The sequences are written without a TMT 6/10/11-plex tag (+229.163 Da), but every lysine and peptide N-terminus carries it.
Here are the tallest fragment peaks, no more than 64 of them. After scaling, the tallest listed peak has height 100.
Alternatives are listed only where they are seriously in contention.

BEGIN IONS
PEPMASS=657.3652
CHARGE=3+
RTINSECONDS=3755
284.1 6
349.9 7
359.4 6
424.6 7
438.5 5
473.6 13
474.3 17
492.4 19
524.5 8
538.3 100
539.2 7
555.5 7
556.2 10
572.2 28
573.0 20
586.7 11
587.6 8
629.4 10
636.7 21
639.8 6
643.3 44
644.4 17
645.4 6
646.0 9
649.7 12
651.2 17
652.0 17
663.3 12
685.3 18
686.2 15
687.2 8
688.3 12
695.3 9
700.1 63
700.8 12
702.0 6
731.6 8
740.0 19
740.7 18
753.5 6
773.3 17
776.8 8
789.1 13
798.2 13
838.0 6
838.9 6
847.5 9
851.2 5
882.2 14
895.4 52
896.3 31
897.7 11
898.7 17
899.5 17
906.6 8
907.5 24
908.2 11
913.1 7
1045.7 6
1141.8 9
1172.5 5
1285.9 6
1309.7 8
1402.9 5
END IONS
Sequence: FDR[+14.0157]GVGAEPLLPWNR
Chance of being right: 0.85
Formula: C88[13C]4H141N24[15N]O23 | Matched intensity: 42% | Protein match: 5'-3' exoribonuclease 2 (XRN2, Q9H0D6) | Stretches of unproven order: F1-D2, R3-A7, P12-N14
Annotation: [(572.2, "y4"), (685.3, "y5"), (895.4, "y7"), (740.0, "y13++"), (473.6, "b7++"), (538.3, "b8++"), (1172.5, "b9"), (586.7, "b9++"), (643.3, "b10++"), (700.1, "b11++"), (898.7, "b14++"), (896.3, "y7 iso1")]

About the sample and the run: Species sampled: Homo sapiens. Recorded for this sample: material: nuclear lysate; extract: streptavidin enrichment of biotin-tagged chromatin proteins. Enzyme used for proteolysis: trypsin. The fragmentation method was CID, and the measurements were made on LTQ Orbitrap. Fragments were measured at unit resolution, so match them within 0.5 m/z.